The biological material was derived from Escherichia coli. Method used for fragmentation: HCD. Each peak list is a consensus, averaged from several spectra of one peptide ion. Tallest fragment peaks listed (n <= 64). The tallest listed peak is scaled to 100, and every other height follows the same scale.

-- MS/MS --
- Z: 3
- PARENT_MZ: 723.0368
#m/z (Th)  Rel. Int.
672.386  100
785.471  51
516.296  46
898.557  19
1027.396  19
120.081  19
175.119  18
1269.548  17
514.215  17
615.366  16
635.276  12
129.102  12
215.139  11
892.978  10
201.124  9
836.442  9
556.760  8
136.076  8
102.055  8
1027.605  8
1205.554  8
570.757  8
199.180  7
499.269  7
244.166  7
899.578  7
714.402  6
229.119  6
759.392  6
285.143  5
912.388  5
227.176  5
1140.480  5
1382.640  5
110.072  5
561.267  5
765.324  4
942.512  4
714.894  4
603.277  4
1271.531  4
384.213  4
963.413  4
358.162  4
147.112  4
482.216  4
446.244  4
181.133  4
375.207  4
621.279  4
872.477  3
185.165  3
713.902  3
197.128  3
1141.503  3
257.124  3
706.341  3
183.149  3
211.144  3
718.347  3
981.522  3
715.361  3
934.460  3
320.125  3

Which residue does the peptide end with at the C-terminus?
Arginine [R].

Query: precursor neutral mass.
2166.089 Da; that is (m/z − 1.00728) times 3.

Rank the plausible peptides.
KM(ox)VADM(ox)GFDIEIIGVPIMR (0.99)

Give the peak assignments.
y6 (672.386); y7 (785.471); y4 (516.296); y8 (898.557); immonium F (120.081); y1 (175.119); b11 (1269.548); b9^2 (514.215); y5 (615.366); b11^2 (635.276); int DI-28 (201.124); immonium E (102.055); y9 (1027.605); b11-64 (1205.554); b10^2 (570.757); int II-28 (199.180); y4-17 (499.269); int DI (229.119); b8 (912.388); int II (227.176); b12 (1382.640); b5 (561.267); b7 (765.324); b9-64 (963.413); int DIE (358.162); b4 (446.244); b3 (375.207); int VP (197.128); int PI-28 (183.149); int PI (211.144); int GFD (320.125)

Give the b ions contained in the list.
b3, b4, b5, b7, b8, b9, b10, b11 and b12.

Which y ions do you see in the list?
y1, y4, y5, y6, y7, y8 and y9.